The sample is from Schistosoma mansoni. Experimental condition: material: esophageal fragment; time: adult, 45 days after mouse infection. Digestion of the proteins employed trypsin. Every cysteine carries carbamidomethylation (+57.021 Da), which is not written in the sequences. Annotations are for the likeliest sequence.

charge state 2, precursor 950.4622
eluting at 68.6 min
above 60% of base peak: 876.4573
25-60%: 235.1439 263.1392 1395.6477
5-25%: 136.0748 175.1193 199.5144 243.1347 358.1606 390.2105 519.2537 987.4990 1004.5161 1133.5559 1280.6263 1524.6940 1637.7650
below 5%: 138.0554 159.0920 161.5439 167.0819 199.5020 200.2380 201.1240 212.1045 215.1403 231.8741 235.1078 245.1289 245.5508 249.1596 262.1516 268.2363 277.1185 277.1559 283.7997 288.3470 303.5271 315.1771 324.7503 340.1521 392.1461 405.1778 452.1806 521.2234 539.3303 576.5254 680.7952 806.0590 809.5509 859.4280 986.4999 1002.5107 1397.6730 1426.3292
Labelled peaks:
175.1193	y_1 +R
262.1516	y_2 +S
390.2105	y_3 +Q
519.2537	y_4 +E
876.4573	y_7 +PFL
1004.5161	y_8 +Q
1133.5559	y_9 +E
1280.6263	y_10 +F
1395.6477	y_11 +D
1524.6940	y_12 +E
1637.7650	y_13 +L
263.1392	b_2 +VY
859.4280	y_7-NH3
986.4999	y_8-H2O
987.4990	y_8-NH3
245.1289	b_2-H2O
235.1439	a_2
215.1403	LE-CO internal
243.1347	LE internal
249.1596	YL-CO internal
277.1185	FE internal
277.1559	YL internal
340.1521	LED-H2O internal
358.1606	LED internal
392.1461	EDF internal
405.1778	FEQ internal
521.2234	YLED internal
136.0748	imm. Y
Best match: VYLEDFEQPFLEQSR (confidence 99%)
Chemical formula: C87H126N20O28 | Calculated monoisotopic mass: 1898.9050 Da | Precursor error: +2.5 ppm | Matched intensity: 85% | Backbone bonds with an ion: 11 of 14 | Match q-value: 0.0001 | Order not fixed by the main ion series: V1-Y2, P9-L11